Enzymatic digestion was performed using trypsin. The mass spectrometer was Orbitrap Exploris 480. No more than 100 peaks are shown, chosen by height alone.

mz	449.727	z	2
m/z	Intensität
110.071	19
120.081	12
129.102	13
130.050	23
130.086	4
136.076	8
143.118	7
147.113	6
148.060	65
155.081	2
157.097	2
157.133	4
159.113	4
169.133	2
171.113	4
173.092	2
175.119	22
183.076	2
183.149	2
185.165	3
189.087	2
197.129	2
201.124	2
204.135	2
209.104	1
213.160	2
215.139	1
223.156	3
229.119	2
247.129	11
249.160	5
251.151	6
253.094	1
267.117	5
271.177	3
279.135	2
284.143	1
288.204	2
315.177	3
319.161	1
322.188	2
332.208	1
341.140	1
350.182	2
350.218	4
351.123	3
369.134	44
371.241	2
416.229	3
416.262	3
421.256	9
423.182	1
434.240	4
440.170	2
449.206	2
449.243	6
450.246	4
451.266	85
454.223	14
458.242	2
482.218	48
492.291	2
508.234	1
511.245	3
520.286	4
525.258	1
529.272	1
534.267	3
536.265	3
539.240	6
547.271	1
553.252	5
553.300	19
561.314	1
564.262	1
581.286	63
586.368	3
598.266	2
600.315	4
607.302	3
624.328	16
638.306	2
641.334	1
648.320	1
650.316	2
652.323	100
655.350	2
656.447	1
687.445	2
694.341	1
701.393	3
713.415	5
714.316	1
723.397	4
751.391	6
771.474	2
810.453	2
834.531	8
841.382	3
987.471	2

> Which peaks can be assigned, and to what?
148.060 = y1 +E, 247.129 = y2 +V, 369.134 = b3 +C[+57.0215]AH, 482.218 = b4 +L, 581.286 = b5 +V, 652.323 = b6 +A, 751.391 = b7 +V, 130.050 = y1-H2O, 229.119 = y2-H2O, 351.123 = b3-H2O, 341.140 = a3, 454.223 = a4, 624.328 = a6, 723.397 = a7, 143.118 = int(VA-CO), 171.113 = int(VA), 185.165 = int(LV-CO), 209.104 = int(AH), 213.160 = int(LV), 223.156 = int(HL-CO), 251.151 = int(HL), 322.188 = int(AHL), 350.218 = int(HLV), 421.256 = int(AHLV), 110.071 = H immonium

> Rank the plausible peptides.
C[+57.0215]AHLVAVE - almost certain, 98%